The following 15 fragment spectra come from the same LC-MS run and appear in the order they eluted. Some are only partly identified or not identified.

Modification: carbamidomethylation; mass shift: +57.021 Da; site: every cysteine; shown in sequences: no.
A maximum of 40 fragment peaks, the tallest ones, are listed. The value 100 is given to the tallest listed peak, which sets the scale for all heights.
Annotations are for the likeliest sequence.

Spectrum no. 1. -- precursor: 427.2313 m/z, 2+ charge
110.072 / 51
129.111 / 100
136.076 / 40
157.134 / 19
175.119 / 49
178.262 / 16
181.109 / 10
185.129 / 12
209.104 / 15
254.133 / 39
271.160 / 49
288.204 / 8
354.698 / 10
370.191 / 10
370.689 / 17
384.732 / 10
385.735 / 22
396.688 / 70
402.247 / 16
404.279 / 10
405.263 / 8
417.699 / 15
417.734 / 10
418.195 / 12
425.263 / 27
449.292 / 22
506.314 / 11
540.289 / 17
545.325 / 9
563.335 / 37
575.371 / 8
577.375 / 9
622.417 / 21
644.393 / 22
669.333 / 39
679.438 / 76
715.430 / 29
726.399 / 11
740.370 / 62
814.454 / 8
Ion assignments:
175.12 → y1 +R
288.20 → y2 +L
425.26 → y3 +H
540.29 → y4 +D
669.33 → y5 +E
740.37 → y6 +A
370.69 → y6^2
185.13 → b2 +IA
157.13 → a2
110.07 → immonium H
Peptide: IAEDHLR
Assignment confidence: 99%
Other contenders: none close

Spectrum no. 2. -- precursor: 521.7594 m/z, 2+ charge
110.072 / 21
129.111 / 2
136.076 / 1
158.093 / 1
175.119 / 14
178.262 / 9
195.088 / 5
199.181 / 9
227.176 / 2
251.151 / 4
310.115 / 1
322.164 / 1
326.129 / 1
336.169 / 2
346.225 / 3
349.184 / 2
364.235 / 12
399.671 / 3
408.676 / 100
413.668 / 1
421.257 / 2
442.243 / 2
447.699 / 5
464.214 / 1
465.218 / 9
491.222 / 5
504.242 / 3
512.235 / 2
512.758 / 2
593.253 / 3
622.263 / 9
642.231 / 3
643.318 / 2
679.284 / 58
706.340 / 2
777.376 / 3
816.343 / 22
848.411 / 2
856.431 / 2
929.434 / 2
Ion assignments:
175.12 → y1 +R
491.22 → y4 +SND
622.26 → y5 +M
679.28 → y6 +G
816.34 → y7 +H
408.68 → y7^2
929.43 → y8 +L
465.22 → y8^2
227.18 → b2 +LL
364.24 → b3 +H
421.26 → b4 +G
158.09 → y1-NH3
399.67 → y7-H2O^2
346.23 → b3-H2O
199.18 → a2
512.76 → prec-H2O^2
195.09 → HG internal
251.15 → LH internal
326.13 → HGM internal
110.07 → immonium H
Peptide: LLHGMSNDR
Assignment confidence: 99%
Other contenders: none close

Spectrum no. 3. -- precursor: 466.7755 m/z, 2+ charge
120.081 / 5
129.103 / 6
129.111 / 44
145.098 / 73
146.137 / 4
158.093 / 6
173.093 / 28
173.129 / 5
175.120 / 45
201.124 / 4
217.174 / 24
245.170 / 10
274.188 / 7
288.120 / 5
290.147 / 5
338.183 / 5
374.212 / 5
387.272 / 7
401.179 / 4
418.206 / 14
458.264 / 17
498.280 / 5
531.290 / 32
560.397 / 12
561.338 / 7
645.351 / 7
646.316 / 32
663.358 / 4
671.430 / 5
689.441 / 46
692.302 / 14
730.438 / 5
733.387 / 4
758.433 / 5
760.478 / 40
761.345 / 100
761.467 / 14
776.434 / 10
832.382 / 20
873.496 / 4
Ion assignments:
175.12 → y1 +R
663.36 → y5
498.28 → b4
645.35 → b5 +F
758.43 → b6 +I
158.09 → y1-NH3
730.44 → a6
458.26 → prec-NH3^2
120.08 → immonium F
Peptide: RLNNFIR
Assignment confidence: 98%
Other contenders: none close

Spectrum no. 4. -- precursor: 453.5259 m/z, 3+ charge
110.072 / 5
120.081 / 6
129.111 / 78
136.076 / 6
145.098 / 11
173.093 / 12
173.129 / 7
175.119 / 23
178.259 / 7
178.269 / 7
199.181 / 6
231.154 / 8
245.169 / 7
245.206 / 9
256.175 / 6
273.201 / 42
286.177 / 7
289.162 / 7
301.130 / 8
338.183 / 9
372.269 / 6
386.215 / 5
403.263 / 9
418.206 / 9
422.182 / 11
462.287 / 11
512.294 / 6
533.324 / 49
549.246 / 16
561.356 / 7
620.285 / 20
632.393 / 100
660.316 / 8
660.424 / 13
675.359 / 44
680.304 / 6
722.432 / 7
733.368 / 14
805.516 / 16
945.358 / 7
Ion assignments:
175.12 → y1 +R
422.18 → y3 +SC
945.36 → y7
386.22 → a3
110.07 → immonium H
120.08 → immonium F
136.08 → immonium Y
Peptide: LYHFCSESCR
Assignment confidence: 55%
Other contenders: IYHFCSESCR 35%
Leucine and isoleucine cannot be told apart here.
Looks chimeric with: TALAMGADR/2 at m/z 453.23, with b2 173.09, b3 286.18, y4 418.21, y5 549.25, y6 620.29, y7 733.37

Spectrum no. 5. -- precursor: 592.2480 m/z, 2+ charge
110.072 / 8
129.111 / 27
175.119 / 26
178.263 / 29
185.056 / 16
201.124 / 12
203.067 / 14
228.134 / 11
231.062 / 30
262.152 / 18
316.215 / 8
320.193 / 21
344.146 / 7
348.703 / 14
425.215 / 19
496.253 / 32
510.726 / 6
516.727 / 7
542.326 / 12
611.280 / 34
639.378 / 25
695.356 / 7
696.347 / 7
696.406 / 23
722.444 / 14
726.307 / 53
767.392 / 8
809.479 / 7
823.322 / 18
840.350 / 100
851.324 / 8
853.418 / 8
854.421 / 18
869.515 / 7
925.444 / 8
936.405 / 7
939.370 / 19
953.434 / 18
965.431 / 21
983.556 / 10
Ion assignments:
175.12 → y1 +R
262.15 → y2 +S
425.22 → y3 +Y
496.25 → y4 +A
611.28 → y5 +D
726.31 → y6 +D
840.35 → y7 +N
953.43 → y8 +L
231.06 → b2 +DD
344.15 → b3 +L
823.32 → y7-NH3
936.41 → y8-NH3
203.07 → a2
228.13 → LN internal
Peptide: DDLNDDAYSR
Assignment confidence: 99%
Other contenders: none close

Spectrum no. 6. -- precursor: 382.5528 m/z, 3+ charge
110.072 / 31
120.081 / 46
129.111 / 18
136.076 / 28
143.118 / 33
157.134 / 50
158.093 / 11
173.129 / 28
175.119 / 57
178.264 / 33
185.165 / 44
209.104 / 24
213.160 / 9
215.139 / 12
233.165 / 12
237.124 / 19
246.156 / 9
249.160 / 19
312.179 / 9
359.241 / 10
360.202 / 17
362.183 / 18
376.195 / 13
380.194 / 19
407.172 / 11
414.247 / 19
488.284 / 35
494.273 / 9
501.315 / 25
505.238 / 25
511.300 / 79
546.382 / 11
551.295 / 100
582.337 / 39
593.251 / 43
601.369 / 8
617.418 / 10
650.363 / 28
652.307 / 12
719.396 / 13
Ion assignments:
175.12 → y1 +R
246.16 → y2 +A
414.25 → y4 +PA
511.30 → y5 +P
582.34 → y6 +A
719.40 → y7 +H
360.20 → y7^2
158.09 → y1-NH3
494.27 → y5-NH3
157.13 → a2
362.18 → EIH-H2O internal
380.19 → EIH internal
110.07 → immonium H
Peptide: AIEIHAPPAAR
Assignment confidence: 99%
Other contenders: none close

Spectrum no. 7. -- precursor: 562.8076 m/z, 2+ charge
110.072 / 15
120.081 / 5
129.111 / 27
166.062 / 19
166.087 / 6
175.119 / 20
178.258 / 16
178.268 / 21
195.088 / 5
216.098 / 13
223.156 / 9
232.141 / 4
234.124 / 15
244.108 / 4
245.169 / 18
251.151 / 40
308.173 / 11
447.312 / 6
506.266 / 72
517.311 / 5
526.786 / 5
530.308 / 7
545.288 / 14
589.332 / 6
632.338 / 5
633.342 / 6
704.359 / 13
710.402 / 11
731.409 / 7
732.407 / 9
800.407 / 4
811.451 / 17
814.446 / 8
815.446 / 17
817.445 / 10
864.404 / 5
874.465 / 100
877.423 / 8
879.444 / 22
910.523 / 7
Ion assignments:
175.12 → y1 +R
589.33 → y5
704.36 → y6 +D
817.45 → y7 +I
874.47 → y8 +G
506.27 → y9^2 +H
251.15 → b2 +IH
308.17 → b3 +G
223.16 → a2
195.09 → HG internal
110.07 → immonium H
Peptide: IHGIDETLAR
Assignment confidence: 99%
Other contenders: none close

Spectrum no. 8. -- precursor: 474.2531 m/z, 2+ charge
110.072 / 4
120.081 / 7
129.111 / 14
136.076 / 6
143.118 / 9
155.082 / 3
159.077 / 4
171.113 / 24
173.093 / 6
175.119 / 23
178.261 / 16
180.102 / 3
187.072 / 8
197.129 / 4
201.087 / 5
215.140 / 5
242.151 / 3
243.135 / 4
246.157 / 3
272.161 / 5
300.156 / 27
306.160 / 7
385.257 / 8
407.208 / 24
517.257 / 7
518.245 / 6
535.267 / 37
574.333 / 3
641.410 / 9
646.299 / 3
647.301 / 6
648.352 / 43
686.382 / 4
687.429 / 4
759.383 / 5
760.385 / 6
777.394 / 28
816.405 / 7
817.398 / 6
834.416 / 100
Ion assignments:
175.12 → y1 +R
306.16 → y2 +M
407.21 → y3 +T
535.27 → y4 +Q
648.35 → y5 +L
777.39 → y6 +E
834.42 → y7 +G
171.11 → b2 +LG
300.16 → b3 +E
517.26 → y4-H2O
518.25 → y4-NH3
759.38 → y6-H2O
816.41 → y7-H2O
143.12 → a2
272.16 → a3
159.08 → GE-CO internal
187.07 → GE internal
215.14 → EL-CO internal
242.15 → LQ internal
243.14 → EL internal
Peptide: LGELQTMR
Assignment confidence: 99%
Other contenders: none close

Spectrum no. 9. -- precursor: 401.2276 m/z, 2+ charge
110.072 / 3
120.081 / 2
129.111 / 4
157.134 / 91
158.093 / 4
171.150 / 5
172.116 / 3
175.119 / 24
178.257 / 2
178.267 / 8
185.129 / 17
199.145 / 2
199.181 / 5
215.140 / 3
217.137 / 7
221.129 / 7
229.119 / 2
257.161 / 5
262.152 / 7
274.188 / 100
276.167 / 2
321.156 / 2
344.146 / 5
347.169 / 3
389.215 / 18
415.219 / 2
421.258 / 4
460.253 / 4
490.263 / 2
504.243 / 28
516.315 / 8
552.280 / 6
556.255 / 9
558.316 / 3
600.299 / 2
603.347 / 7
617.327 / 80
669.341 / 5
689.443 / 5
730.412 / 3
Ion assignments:
175.12 → y1 +R
274.19 → y2 +V
389.22 → y3 +D
504.24 → y4 +D
617.33 → y5 +I
730.41 → y6 +I
185.13 → b2 +AI
158.09 → y1-NH3
257.16 → y2-NH3
600.30 → y5-NH3
157.13 → a2
229.12 → ID internal
344.15 → IDD internal
Peptide: AIIDDVR
Assignment confidence: 99%
Other contenders: none close

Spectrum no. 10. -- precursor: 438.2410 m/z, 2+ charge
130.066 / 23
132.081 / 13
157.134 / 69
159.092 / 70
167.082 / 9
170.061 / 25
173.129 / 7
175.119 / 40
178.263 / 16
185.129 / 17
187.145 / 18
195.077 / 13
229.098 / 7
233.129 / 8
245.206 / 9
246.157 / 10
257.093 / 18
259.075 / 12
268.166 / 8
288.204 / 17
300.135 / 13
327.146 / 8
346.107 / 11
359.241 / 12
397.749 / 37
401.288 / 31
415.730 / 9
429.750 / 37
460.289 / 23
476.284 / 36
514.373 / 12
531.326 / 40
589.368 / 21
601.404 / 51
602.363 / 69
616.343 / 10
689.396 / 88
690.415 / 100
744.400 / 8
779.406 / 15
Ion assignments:
175.12 → y1 +R
246.16 → y2 +A
359.24 → y3 +L
460.29 → y4 +T
531.33 → y5 +A
602.36 → y6 +A
689.40 → y7 +S
327.15 → b3-H2O
159.09 → immonium W
Peptide: WSAATLAR
Assignment confidence: 99%
Other contenders: none close

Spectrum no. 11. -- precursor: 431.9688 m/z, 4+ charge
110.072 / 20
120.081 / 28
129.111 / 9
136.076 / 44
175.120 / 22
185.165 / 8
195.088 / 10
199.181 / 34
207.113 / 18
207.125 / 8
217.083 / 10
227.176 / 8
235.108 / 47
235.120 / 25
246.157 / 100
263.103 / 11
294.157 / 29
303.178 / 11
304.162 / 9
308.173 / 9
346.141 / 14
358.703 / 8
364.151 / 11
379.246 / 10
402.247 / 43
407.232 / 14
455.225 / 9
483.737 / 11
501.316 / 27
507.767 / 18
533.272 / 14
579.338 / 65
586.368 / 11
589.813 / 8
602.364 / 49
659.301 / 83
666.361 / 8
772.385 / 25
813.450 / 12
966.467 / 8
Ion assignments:
175.12 → y1 +R
579.34 → y5
358.70 → y6^2 +H
813.45 → y7 +P
407.23 → y7^2
507.77 → y9^2 +SN
235.11 → b2 +YA
207.11 → a2
308.17 → HLG internal
346.14 → SEF-H2O internal
364.15 → SEF internal
110.07 → immonium H
120.08 → immonium F
136.08 → immonium Y
Peptide: YASEFLSNPHPHLGR
Assignment confidence: 90%
Other contenders: none close

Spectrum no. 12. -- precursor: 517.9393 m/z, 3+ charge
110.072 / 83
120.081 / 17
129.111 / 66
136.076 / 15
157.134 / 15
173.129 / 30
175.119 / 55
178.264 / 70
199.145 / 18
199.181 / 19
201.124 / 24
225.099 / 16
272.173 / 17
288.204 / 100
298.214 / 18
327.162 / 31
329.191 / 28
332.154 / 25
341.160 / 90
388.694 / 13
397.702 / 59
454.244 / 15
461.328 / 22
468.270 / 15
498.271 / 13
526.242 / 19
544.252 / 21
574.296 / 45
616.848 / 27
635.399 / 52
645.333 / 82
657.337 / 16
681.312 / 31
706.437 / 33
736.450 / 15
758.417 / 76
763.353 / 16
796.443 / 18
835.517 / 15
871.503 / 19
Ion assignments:
175.12 → y1 +R
288.20 → y2 +L
574.30 → y6
645.33 → y7 +A
758.42 → y8 +L
871.50 → y9 +L
225.10 → b2 +HS
544.25 → b5 +FAT
681.31 → b6 +H
341.16 → b6^2
397.70 → b7^2 +L
454.24 → b8^2 +L
526.24 → b5-H2O
332.15 → b6-H2O^2
388.69 → b7-H2O^2
298.21 → LLA internal
110.07 → immonium H
120.08 → immonium F
Peptide: HSFATHLLAGGGDLR
Assignment confidence: 99%
Other contenders: none close

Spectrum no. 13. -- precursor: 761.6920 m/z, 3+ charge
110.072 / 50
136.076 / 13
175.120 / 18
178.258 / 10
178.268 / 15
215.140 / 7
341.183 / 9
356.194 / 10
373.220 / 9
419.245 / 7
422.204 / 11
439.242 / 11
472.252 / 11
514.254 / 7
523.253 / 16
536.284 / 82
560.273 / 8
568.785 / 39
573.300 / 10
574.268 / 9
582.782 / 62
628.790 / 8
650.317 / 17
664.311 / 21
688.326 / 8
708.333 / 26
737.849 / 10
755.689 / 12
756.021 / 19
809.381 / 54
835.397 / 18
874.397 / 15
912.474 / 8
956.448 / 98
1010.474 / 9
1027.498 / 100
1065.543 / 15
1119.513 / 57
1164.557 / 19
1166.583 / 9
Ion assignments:
175.12 → y1 +R
373.22 → y3 +PT
708.33 → y6 +GDY
809.38 → y7 +T
956.45 → y8 +F
1119.51 → y9 +Y
628.79 → y10^2 +H
439.24 → b4
912.47 → b8
1027.50 → b9 +D
514.25 → b9^2
1164.56 → b10 +H
582.78 → b10^2
664.31 → b11^2 +Y
737.85 → b12^2 +F
874.40 → b15^2 +TGD
356.19 → y3-NH3
1010.47 → b9-NH3
574.27 → b10-NH3^2
755.69 → prec-H2O^3
756.02 → prec-NH3^3
110.07 → immonium H
136.08 → immonium Y
Peptide: NPARPQFTDHYFTGDYPTR
Assignment confidence: 99%
Other contenders: none close

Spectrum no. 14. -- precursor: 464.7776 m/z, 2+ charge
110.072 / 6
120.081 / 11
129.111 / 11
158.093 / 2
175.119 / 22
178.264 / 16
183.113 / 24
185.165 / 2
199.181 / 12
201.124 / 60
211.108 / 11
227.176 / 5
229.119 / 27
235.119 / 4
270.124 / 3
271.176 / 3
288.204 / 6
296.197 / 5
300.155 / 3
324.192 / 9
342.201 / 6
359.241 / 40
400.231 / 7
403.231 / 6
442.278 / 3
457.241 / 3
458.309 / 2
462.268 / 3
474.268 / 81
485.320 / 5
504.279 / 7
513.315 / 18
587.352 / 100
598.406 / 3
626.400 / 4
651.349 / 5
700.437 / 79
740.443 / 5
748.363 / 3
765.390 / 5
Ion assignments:
175.12 → y1 +R
288.20 → y2 +L
359.24 → y3 +A
474.27 → y4 +D
587.35 → y5 +L
700.44 → y6 +I
229.12 → b2 +EV
342.20 → b3 +I
158.09 → y1-NH3
271.18 → y2-NH3
457.24 → y4-NH3
211.11 → b2-H2O
324.19 → b3-H2O
201.12 → a2
199.18 → IL-CO internal
227.18 → IL internal
300.16 → LDA internal
Peptide: EVILDALR
Assignment confidence: 99%
Other contenders: none close
Looks chimeric with: RTAALLNFTLDR/3 at m/z 464.27, with b4 400.23, y3 403.23, y4 504.28, b5 513.32, b6 626.40, y5 651.35, b7 740.44, y6 765.39

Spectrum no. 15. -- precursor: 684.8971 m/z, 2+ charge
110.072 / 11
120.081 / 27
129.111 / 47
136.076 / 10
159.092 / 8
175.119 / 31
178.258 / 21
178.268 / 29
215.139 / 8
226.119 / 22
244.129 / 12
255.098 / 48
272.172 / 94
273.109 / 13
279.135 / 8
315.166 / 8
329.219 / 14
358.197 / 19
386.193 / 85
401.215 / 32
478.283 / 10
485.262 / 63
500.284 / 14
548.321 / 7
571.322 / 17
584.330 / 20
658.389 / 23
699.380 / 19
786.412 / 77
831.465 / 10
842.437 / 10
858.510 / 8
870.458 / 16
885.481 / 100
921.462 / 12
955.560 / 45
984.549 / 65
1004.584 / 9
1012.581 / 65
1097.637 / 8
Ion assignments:
175.12 → y1 +R
658.39 → y6
858.51 → y8 +SI
955.56 → y9 +P
478.28 → y9^2
1012.58 → y10 +G
244.13 → b3 +VSG
226.12 → b3-H2O
Peptide: VSGLGPSIAEAIVR
Assignment confidence: 90%
Other contenders: none close

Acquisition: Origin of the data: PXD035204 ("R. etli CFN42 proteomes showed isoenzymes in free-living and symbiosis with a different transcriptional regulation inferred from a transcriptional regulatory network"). Derived from Rhizobium etli CFN 42. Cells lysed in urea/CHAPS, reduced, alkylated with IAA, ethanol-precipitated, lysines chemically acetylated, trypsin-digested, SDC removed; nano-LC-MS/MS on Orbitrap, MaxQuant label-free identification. Experimental condition: strain: CFN42; material: free-living cells; setting: free-living culture; time: 6 h growth; medium: minimal medium with ammonium chloride and succinate. The digesting enzyme was trypsin. The mass spectrometer used was LTQ, with HCD as the fragmentation method.